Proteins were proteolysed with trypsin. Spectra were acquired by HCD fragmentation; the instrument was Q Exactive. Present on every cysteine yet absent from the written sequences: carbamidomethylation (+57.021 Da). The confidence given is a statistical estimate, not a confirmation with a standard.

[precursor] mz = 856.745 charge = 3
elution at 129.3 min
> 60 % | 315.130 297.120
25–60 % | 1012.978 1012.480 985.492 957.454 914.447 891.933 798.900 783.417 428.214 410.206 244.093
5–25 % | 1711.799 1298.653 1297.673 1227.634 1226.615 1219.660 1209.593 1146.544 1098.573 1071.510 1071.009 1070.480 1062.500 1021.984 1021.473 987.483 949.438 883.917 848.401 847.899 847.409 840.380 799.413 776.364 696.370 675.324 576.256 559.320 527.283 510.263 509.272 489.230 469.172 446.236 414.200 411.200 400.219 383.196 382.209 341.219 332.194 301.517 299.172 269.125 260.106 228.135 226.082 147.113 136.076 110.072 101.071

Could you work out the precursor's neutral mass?
Take the m/z, subtract 1.00728, multiply what remains by 3, and you get 2567.213 Da.

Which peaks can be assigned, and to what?
* 147.113 = y1 +K
* 332.194 = y3 +GQ
* 446.236 = y4 +N
* 559.320 = y5 +L
* 783.417 = y7 +SH
* 914.447 = y8 +M
* 985.492 = y9 +A
* 1098.573 = y10 +L
* 1297.673 = y12 +AQ
* 798.900 = y15(2+) +GNQ
* 891.933 = y17(2+) +AD
* 957.454 = y18(2+) +M
* 1021.473 = y19(2+) +Q
* 1071.009 = y20(2+) +V
* 244.093 = b2 +EN
* 315.130 = b3 +A
* 428.214 = b4 +L
* 527.283 = b5 +V
* 1209.593 = y11-NH3
* 847.409 = y16-H2O(2+)
* 847.899 = y16-NH3(2+)
* 1012.480 = y19-H2O(2+)
* 1012.978 = y19-NH3(2+)
* 1062.500 = y20-NH3(2+)
* 226.082 = b2-H2O
* 297.120 = b3-H2O
* 410.206 = b4-H2O
* 509.272 = b5-H2O
* 510.263 = b5-NH3
* 400.219 = a4
* 228.135 = VQ internal
* 260.106 = QM internal
* 299.172 = NAL internal
* 341.219 = LVQ internal
* 101.071 = immonium Q
* 110.072 = immonium H
* 848.401 = y16-NH3(2+) 13C
* 1071.510 = y20(2+) 13C

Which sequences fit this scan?
ENALVQMADGNQAQLAMSHLNGQK [99%]

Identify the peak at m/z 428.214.
The peak at m/z 428.214 comes from b4, that is, the first 4 residues (ENAL), charge 1+.

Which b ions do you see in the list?
b2, b3, b4 and b5.

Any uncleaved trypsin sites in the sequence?
None were missed.